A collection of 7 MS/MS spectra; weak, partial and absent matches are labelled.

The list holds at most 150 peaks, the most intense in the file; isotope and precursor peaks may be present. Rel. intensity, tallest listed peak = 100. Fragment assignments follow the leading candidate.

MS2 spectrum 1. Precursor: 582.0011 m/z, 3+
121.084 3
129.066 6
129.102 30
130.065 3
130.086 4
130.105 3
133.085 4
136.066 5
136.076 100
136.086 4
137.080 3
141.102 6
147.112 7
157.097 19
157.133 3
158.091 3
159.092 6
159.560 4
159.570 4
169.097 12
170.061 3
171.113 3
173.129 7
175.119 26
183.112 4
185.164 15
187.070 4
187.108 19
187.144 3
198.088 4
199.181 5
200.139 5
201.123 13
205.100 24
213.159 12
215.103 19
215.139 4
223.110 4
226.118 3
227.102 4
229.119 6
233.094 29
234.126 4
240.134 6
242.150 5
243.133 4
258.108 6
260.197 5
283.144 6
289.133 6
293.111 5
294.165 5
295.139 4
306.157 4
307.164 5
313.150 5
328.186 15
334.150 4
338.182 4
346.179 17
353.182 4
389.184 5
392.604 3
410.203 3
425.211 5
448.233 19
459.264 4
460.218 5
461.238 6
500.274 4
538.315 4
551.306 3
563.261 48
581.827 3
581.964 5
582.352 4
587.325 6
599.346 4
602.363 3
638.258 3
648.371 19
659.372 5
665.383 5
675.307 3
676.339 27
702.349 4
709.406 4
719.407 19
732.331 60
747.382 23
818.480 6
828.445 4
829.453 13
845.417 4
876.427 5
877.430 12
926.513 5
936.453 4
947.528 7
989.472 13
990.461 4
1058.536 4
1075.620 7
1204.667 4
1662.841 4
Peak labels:
y1 +K	147.112
y2 +I	260.197
y5 +GLW(diox)	648.371
y6 +A	719.407
y7 +V	818.480
y8 +E	947.528
y9 +K	1075.620
y9 2+	538.315
y10 +E	1204.667
y11 2+ +L	659.372
b2 +VD	215.103
b3 +L	328.186
b8	926.513
y1-H2O	129.102
y1-NH3	130.086
y3-NH3	461.238
a2	187.108
W immonium	159.092
y1-H2O M+1	130.105
Leading candidate: VDLVLEKEVAGLW(diox)IK
Certainty: 90%
Share of listed intensity explained: 20%; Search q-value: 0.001; Protein: Ganglioside GM2 activator (GM2A, P17900); Neutral mass: 1742.981 Da

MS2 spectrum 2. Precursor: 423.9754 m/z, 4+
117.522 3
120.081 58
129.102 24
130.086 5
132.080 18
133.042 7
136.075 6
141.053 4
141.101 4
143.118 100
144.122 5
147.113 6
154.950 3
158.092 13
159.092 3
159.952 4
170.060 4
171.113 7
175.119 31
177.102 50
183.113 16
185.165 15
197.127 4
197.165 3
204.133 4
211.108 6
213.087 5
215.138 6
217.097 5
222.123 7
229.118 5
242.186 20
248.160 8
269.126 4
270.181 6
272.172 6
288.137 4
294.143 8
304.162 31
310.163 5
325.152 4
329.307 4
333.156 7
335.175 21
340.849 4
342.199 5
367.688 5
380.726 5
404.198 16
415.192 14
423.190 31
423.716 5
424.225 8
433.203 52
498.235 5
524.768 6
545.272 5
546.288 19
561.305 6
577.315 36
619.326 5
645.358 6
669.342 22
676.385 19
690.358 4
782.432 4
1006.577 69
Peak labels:
y1 +R	175.119
y2 +E	304.162
y3 +E	433.203
y4 +I	546.288
y5 +V	645.358
b2 +(cam)-FQ	333.156
b6 2+	404.198
b8 2+ +LQ	524.768
y1-NH3	158.092
y3-H2O	415.192
a1	177.102
F immonium	120.081
Leading candidate: (cam)-FQVHTHLQVIEER
Certainty: 70%
Other possibilities: none of these (30%)
Neutral mass: 1691.872 Da

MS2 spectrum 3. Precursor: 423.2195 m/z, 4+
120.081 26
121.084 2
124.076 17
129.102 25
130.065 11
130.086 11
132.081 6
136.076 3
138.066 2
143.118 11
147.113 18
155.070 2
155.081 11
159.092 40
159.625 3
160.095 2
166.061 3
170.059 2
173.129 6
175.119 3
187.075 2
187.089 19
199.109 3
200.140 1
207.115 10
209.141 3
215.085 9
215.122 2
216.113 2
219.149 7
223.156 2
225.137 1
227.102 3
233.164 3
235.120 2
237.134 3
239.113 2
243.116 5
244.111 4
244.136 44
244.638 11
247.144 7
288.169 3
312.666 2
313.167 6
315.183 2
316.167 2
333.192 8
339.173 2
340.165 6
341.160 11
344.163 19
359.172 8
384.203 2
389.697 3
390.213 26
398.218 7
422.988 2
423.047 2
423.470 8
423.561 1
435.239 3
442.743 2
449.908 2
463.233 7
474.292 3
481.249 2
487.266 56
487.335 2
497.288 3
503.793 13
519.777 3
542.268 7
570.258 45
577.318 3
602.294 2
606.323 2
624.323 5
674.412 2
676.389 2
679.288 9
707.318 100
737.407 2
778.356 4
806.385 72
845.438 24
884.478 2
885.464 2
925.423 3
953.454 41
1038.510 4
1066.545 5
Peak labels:
y1 +K	147.113
y2 +W	333.192
y3 +G	390.213
y4 +P	487.266
y4 2+	244.136
y5 +H	624.323
y5 2+	312.666
y6 +I	737.407
y7 +F	884.478
y7 2+	442.743
b3 +M(ox)LT(-h2o)	344.163
b5 +PE	570.258
b6 +H	707.318
b7 +V	806.385
b8 +F	953.454
b9 +I	1066.545
b10 2+ +H	602.294
y1-H2O	129.102
y1-NH3	130.086
y2-H2O	315.183
b2-H2O	243.116
a3	316.167
internal PG	155.081
internal PE-CO	199.109
internal HV-CO	209.141
internal VF-CO	219.149
internal PE	227.102
internal HP	235.120
internal HV	237.134
internal VF	247.144
internal PGW	341.160
internal HVF	384.203
internal FIH	398.218
internal HVFI	497.288
F immonium	120.081
W immonium	159.092
F immonium M+1	121.084
W immonium M+1	160.095
y4 2+ M+1	244.638
Leading candidate: M(ox)LT(-h2o)PEHVFIHPGWK
Certainty: 55%
Other possibilities: M(ox)LTPE(-h2o)HVFIHPGWK (20%); none of these (25%)
Neutral mass: 1688.849 Da

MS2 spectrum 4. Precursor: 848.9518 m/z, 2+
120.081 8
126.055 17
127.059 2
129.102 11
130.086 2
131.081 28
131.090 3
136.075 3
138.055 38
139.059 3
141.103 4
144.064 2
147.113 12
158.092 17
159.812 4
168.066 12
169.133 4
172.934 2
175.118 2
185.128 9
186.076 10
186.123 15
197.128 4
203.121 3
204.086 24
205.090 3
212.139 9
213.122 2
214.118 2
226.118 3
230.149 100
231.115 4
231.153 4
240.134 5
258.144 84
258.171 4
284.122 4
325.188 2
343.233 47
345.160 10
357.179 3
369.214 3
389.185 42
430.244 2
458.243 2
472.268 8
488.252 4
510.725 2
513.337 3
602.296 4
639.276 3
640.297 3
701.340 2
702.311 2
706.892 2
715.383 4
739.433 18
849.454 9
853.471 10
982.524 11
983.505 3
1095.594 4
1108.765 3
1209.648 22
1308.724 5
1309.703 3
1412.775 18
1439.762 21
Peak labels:
y1 +K	147.113
y3 +PV	343.233
y5 +GI	513.337
y7 +PE	739.433
y8 +N	853.471
y9 +E	982.524
y10 +I	1095.594
y11 +N	1209.648
y12 +V	1308.724
y13 +M	1439.762
b2 +(cam)-TV	258.144
b3 +M	389.185
b4 +V	488.252
b5 +N	602.296
b6 +I	715.383
y1-H2O	129.102
y1-NH3	130.086
b2-H2O	240.134
a1	131.081
a2	230.149
internal PV-CO	169.133
internal VN-CO	186.123
internal PV	197.128
internal VM-CO	203.121
internal VN	214.118
internal VM	231.115
internal PEG	284.122
internal MVN	345.160
internal NIE	357.179
internal MVNI	458.243
a2 M+1	231.153
Leading candidate: (cam)-TVMVNIENPEGIPVK
Certainty: 70%
Other possibilities: none of these (30%)
Neutral mass: 1695.889 Da

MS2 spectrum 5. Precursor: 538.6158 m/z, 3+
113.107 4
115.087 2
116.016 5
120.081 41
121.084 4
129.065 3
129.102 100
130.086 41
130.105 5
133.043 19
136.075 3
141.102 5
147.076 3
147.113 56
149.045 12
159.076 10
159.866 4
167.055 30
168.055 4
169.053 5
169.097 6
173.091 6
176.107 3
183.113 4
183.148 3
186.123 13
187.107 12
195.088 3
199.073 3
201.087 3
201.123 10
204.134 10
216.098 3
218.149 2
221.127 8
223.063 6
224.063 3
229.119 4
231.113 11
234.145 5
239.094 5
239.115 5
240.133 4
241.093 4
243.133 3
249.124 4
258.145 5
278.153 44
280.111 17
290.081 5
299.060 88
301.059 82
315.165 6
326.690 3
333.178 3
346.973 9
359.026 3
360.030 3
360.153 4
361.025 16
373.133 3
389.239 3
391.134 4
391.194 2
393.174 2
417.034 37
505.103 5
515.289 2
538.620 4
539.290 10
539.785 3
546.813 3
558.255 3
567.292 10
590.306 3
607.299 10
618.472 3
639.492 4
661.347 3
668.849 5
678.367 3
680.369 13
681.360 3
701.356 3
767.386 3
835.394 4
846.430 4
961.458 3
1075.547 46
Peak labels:
y1 +K	147.113
y2 +M	278.153
y3 +D	393.174
y6 +K(cam)QE	835.394
b2 +TG	159.076
b6	567.292
b7 +L	680.369
b10 2+ +VK(cam)Q	546.813
b12 2+ +ED	668.849
y1-H2O	129.102
y1-NH3	130.086
a6	539.290
y1-H2O M+1	130.105
Leading candidate: TGTHGLLVK(cam)QEDMK
Certainty: 60%
Other possibilities: TGTHGLLVKQE(cam)DMK (15%); none of these (25%)
Neutral mass: 1612.826 Da

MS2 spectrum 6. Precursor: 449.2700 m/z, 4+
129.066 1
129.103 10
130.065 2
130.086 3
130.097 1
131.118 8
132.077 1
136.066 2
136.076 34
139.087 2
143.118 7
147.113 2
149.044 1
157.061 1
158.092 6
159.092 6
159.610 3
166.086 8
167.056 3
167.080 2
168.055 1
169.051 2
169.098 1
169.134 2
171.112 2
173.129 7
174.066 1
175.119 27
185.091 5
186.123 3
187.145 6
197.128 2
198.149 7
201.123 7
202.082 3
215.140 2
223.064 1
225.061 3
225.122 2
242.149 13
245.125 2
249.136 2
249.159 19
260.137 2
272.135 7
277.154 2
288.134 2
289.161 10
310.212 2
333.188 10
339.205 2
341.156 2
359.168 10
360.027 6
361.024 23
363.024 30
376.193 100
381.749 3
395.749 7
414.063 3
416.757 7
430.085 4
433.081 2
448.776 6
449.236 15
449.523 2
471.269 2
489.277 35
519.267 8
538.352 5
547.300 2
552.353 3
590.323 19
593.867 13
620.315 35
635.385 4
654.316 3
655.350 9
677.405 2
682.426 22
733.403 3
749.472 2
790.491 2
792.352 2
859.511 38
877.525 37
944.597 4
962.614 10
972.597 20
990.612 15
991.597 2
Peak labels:
y1 +R	175.119
y2 +N	289.161
y3 +S	376.193
y4 +L	489.277
y5 +T	590.323
b2 +LQ	242.149
b5 +LKH(cam)	677.405
b5 2+	339.205
b6 +L	790.491
b6 2+	395.749
b7 +S	877.525
b8 +L	990.612
b9 2+ +L	552.353
y1-NH3	158.092
y2-NH3	272.135
y3-NH3	359.168
y4-H2O	471.269
b2-NH3	225.122
b7-H2O	859.511
b8-H2O	972.597
b10-H2O 2+	593.867
a8	962.614
internal LS-CO	173.129
internal LT-CO	187.145
internal LT-H2O	197.128
internal LS	201.123
internal SN	202.082
internal LT	215.140
Leading candidate: LQLKH(cam)LSLLTTLSNR
Certainty: 45%
Other possibilities: LQLK(cam)HLSLLTTLSNR (20%); (cam)-LQLKHLSLLTTLSNR (10%); none of these (25%)
Neutral mass: 1793.051 Da

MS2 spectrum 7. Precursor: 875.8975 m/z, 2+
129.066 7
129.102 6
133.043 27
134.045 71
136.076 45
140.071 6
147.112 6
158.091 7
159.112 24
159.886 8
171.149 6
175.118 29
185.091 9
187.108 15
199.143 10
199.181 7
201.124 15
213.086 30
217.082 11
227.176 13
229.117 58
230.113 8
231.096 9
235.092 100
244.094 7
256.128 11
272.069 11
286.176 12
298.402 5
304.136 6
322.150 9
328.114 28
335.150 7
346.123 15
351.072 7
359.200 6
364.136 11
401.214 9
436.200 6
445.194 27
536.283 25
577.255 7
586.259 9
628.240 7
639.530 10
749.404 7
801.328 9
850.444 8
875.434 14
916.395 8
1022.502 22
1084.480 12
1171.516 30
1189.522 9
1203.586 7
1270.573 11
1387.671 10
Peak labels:
y1 +D	134.045
y2 +T	235.092
y3 +E	364.136
b2 +SP	185.091
b3 +H	322.150
b8	916.395
b11 +SVS	1189.522
b13 +VV	1387.671
y2-H2O	217.082
y3-H2O	346.123
y4-H2O	445.194
b3-H2O	304.136
b10-H2O	1084.480
b11-H2O	1171.516
b11-H2O 2+	586.259
b12-H2O	1270.573
internal SV-CO	159.112
internal VV-CO	171.149
internal SV	187.108
internal VV	199.143
internal VE-CO	201.124
internal ET-H2O	213.086
internal VE	229.117
internal ET	231.096
internal VSV	286.176
Y immonium	136.076
Leading candidate: SPHWGSTYSVSVVETD
Certainty: 90%
Share of listed intensity explained: 63%; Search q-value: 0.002; Protein: Prostaglandin-H2 D-isomerase (PTGDS, P41222); Neutral mass: 1749.780 Da

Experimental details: The sample material stems from Homo sapiens. Digestion was done with trypsin. Instrument used: Q Exactive. These are deconvoluted peaks, so an ion of higher charge, the precursor included, can appear at its 1+ m/z.